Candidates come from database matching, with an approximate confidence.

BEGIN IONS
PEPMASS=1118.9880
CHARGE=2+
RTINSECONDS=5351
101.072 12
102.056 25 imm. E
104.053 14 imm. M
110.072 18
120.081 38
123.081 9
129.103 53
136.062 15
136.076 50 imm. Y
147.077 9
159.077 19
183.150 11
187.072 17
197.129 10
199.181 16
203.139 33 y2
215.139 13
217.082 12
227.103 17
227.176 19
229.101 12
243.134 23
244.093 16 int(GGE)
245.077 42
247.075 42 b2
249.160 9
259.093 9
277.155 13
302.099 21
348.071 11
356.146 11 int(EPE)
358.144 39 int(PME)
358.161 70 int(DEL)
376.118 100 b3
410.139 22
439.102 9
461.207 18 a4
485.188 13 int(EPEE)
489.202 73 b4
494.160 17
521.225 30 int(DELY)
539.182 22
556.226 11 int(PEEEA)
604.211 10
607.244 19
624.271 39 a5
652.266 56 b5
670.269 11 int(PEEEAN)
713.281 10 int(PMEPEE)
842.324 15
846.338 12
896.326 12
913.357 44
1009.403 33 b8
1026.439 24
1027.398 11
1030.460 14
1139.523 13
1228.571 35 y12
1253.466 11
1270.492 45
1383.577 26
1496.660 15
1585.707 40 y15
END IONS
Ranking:
- MDELYPMEPEEEANGGEILA	fairly high, 90%
Modifications: none; Chemical formula: C95H145N21O37S2; Monoisotopic mass: 2235.9552 Da; Precursor mass error: +2.8 ppm; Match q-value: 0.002; Protein's organism: Mus musculus; Observed mass: 2235.961 Da

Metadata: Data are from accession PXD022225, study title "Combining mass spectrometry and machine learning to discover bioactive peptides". Derived from Mus musculus. Experimental condition: material: brain; strain: C57BL/KS; genotype: Lepr db/+; health: lean control; time: age 15 weeks. The peptides under study were measured in the absence of a protease digestion step. Dissociation method: HCD.